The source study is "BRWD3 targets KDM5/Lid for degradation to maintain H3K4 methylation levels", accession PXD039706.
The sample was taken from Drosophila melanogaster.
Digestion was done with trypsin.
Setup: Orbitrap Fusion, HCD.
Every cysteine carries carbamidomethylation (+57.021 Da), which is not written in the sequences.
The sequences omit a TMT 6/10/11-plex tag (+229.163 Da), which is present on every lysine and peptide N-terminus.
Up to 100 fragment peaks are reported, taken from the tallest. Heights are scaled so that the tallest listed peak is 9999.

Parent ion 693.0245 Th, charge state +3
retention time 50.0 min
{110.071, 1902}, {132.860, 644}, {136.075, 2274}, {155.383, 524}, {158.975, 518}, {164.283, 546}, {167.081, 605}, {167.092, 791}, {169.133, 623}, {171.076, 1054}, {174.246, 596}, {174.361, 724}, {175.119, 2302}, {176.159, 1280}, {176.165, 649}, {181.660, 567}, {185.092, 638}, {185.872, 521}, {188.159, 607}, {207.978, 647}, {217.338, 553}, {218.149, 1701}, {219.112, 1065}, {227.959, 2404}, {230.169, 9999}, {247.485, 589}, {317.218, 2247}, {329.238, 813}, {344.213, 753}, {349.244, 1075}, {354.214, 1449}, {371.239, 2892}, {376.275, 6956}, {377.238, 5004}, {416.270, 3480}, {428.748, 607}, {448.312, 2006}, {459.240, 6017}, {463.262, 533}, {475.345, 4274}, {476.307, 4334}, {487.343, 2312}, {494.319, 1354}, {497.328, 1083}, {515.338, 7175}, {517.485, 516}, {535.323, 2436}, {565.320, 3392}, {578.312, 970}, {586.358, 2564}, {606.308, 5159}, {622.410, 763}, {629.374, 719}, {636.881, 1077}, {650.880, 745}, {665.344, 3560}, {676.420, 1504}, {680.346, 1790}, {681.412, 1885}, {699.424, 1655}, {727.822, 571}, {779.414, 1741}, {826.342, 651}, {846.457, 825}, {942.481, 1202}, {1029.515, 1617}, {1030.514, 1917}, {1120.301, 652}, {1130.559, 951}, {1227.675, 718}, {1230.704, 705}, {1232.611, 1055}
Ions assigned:
immonium H	110.071
immonium Y	136.075
y1	175.119
whole tag	230.169
b1	329.238
y3-NH3	354.214
y3	371.239
b2	416.270
a3	487.343
b3-H2O	497.328
b3	515.338
y5	565.320
y6	680.346
b5-H2O	681.412
b5	699.424
y7	779.414
b6	846.457
y8	942.481
y9	1029.515
y9 iso1	1030.514
y10	1130.559
Potential peptides:
1. VSVPSM[+15.9949]TTSYVDGHPVR (99%)
Modified residues: oxidation on M6
Molecular formula: C87[13C]4H146N23[15N]O29S
Calculated monoisotopic mass: 2076.0513 Da
Precursor mass error: +0.2 ppm
Bonds covered: 13 of 16
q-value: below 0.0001
Protein match: Female sterile (1) M3 (fs(1)M3, Q9W451)
Residues: 802-818
Precursor neutral mass: 2076.052 Da